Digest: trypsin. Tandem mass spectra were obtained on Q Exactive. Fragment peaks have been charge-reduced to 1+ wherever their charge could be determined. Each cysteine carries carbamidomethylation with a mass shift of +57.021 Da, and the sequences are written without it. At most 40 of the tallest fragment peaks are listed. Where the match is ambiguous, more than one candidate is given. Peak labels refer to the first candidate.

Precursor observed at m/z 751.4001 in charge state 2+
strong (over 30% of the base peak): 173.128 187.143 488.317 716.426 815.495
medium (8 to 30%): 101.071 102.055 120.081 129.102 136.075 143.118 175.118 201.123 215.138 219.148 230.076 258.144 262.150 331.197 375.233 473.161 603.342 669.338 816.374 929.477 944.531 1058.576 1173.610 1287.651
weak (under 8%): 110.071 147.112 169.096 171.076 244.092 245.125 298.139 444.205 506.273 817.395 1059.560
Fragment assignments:
175.118 → y1
262.150 → y2
375.233 → y3
488.317 → y4
603.342 → y5
716.426 → y6
815.495 → y7
944.531 → y8
1058.576 → y9
1173.610 → y10
1287.651 → y11
215.138 → b2
444.205 → b4
245.125 → y2-NH3
187.143 → a2
173.128 → internal-LS-CO
201.123 → internal-LS
230.076 → internal-ND
244.092 → internal-NE
473.161 → internal-NDNE
102.055 → immonium E
Peptide: TLNDNEVLDILSR
ID confidence: 0.99
Precursor error: +4.8 ppm
Matched intensity: 72%
Bonds covered: 11 of 12
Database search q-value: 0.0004
Observed mass: 1500.786 Da
Residues the ladder does not order: T1-L2